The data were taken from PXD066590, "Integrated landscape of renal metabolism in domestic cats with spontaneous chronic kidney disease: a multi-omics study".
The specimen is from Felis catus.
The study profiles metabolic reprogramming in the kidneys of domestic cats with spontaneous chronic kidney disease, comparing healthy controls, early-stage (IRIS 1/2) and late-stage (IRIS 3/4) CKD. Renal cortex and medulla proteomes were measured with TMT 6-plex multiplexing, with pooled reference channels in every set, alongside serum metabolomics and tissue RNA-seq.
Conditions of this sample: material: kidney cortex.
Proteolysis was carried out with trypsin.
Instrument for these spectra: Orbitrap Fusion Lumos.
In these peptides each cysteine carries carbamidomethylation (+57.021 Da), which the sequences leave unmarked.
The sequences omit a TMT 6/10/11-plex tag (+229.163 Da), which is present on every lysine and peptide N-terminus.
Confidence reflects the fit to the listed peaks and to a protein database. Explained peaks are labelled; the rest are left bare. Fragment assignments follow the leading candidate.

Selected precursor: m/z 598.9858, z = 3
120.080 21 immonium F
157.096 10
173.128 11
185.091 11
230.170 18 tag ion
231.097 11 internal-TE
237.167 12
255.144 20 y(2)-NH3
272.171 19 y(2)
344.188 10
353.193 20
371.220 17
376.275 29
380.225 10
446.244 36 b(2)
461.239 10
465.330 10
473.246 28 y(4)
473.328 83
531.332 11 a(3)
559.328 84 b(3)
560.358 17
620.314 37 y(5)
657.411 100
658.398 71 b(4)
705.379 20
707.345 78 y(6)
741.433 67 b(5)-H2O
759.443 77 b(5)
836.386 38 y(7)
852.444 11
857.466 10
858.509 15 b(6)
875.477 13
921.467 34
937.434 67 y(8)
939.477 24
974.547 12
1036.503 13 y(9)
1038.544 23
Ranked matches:
1. SELVTVTESFSNPR (prob. 99%)
Molecular formula: C75[13C]4H128N19[15N]O27 | Precursor mass error: -0.4 ppm | Backbone bonds with an ion: 10 of 13 | Source protein: Platelet endothelial cell adhesion molecule (PECAM1, A0ABI7ZV61) | Residues: 224-237 | Precursor neutral mass: 1793.936 Da